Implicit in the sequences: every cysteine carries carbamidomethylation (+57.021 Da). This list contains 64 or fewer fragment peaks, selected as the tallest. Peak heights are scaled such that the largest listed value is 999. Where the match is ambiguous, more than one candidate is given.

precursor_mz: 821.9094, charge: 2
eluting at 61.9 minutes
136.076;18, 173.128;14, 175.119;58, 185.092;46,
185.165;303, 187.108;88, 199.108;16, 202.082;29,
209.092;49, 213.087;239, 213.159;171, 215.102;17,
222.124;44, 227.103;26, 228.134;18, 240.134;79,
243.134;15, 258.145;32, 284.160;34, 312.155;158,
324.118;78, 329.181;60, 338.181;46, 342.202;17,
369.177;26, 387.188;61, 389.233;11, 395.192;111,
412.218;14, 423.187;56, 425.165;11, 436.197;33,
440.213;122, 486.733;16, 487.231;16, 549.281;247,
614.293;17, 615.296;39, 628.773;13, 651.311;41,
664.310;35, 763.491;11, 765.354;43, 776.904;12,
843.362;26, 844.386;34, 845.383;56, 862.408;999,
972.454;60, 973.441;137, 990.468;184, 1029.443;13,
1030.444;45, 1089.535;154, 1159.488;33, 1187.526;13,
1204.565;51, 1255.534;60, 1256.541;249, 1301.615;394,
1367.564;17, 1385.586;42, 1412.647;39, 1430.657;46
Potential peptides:
1. VIEPDVQPTDLCTR, probability 99%
Modifications: only the fixed ones | Mass error: +0.6 ppm | Share of listed intensity explained: 75% | Bonds covered: 11 of 13 | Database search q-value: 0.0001 | Source protein: SLH domain-containing protein (KK1_011625, A0A151TEB7) | Observed mass: 1641.804 Da
Peak annotations: [(862.408, "y7"), (1301.615, "y11"), (185.165, "a2"), (549.281, "y4"), (213.087, "internal PD"), (990.468, "y8"), (213.159, "b2"), (312.155, "internal PDV"), (1089.535, "y9"), (973.441, "y8-NH3"), (440.213, "internal PDVQ"), (187.108, "internal DV-CO"), (972.454, "y8-H2O"), (175.119, "y1"), (845.383, "y7-NH3"), (1204.565, "y10"), (209.092, "internal EP-H2O"), (1430.657, "y12"), (185.092, "internal PD-CO"), (765.354, "y6"), (651.311, "y11^2"), (1412.647, "y12-H2O"), (664.310, "y5"), (436.197, "y3"), (227.103, "internal EP"), (228.134, "internal VQ"), (215.102, "internal DV"), (342.202, "b3"), (487.231, "y8-H2O^2+i"), (486.733, "y8-H2O^2"), (199.108, "internal PT"), (243.134, "internal IE"), (1187.526, "y10-NH3")]

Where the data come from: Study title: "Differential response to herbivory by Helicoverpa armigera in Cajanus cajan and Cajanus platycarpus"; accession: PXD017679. The sample under study is from Cajanus cajan. Sample details: material: leaf. Digestion protease: trypsin. Instrument of acquisition: Q Exactive HF.